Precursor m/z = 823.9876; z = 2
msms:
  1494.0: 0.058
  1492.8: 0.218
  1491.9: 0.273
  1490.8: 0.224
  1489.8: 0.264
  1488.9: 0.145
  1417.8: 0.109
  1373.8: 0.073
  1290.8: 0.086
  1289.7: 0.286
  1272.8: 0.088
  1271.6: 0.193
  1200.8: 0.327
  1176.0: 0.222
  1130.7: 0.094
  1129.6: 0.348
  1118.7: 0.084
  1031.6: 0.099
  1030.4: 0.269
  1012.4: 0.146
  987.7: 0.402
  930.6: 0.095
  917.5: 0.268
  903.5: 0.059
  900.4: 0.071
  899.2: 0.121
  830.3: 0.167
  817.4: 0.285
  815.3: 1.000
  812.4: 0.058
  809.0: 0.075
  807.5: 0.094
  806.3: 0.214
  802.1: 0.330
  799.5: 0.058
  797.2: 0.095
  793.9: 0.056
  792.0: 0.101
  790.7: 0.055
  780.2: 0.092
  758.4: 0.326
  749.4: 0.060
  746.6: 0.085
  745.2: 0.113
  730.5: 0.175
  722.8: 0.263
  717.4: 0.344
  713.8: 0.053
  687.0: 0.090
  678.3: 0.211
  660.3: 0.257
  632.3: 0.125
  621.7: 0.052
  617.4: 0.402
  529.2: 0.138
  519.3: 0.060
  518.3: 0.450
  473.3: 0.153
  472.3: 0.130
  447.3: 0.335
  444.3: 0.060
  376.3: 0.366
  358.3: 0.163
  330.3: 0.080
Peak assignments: {"y1 +K(+229.16)": 376.3, "y2 +A": 447.3, "y3 +A": 518.3, "y4 +V": 617.4, "y5 +I": 730.5, "y6 +S": 817.4, "y7 +L": 930.6, "y8 +G": 987.7, "y9 +M": 1118.7, "y11 +NG": 1289.7, "b2 +(+229.16)-QN": 472.3, "b3 +G": 529.2, "b4 +M": 660.3, "b5 +G": 717.4, "b6 +L": 830.3, "b7 +S": 917.5, "b8 +I": 1030.4, "b9 +V": 1129.6, "b10 +A": 1200.8, "b11 +A": 1271.6, "y6-H2O": 799.5, "b6-H2O": 812.4, "b8-H2O": 1012.4, "a1": 330.3, "a2": 444.3, "a4": 632.3, "b1 or y1-H2O": 358.3, "precursor-H2O++": 815.3, "y3 iso1": 519.3, "b8 iso1": 1031.6, "b9 iso1": 1130.7, "b11 iso1": 1272.8, "y11 iso1": 1290.8}
Peptide call: (+229.16)-QNGMGLSIVAAK(+229.16) [99%]
PTMs: a TMT 6/10/11-plex tag on the N-terminus and a TMT 6/10/11-plex tag on K12 | Elemental formula: C66[13C]8H129N17[15N]2O20S | Calculated monoisotopic mass: 1645.9591 Da | Precursor mass error: +0.9 ppm | Share of listed intensity explained: 63% | Bonds covered: 11 of 11 | Source protein: Afadin (AFDN, P55196) | Residues: 1015-1026 | Organism: Homo sapiens

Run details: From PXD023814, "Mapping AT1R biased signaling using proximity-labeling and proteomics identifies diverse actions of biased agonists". Sample organism: Homo sapiens. Sample details: material: cells (streptavidin-enriched proximity-labeled proteins); genotype: doxycycline-inducible AT1R-APEX overexpression; extract: biotin-streptavidin enrichment; method: TMT multiplexed labeling, Orbitrap. Protein digestion was performed with trypsin. The method of fragmentation was CID. Fragments were measured at unit resolution, so match them within 0.5 m/z.